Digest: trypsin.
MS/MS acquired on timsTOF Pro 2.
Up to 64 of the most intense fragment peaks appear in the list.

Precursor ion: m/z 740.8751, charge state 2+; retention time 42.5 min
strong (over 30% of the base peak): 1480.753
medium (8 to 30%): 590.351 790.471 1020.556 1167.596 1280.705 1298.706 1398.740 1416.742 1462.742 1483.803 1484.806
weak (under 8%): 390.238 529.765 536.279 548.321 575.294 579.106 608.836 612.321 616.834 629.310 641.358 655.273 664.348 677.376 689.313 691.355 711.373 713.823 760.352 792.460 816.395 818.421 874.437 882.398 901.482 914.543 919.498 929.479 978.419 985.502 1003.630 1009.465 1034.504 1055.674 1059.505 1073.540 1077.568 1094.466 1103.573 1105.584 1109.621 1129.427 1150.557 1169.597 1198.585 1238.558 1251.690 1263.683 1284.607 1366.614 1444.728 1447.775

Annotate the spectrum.
y3+	390.238
y5+	590.351
y6+	677.376
y7+	790.471
y8+	919.498
y9+	1020.556
y10+	1167.596
y8-H2O+	901.482
y10-NH3+	1150.557
y10-H2O++	575.294
p+	1480.753

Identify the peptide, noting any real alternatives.
EALM(ox)TELSTVKDK
ID confidence: almost certain

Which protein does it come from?
Early endosome antigen 1 (EEA1, Q15075), residues 849 to 861.

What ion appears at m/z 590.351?
At m/z 590.351 the ion is y5+, which denotes the last 5 residues (TVKDK), charge 1+.

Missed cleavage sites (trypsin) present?
Yes, 1: after K11.

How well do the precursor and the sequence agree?
With a calculated m/z of 740.8818, the error comes to -9.1 ppm.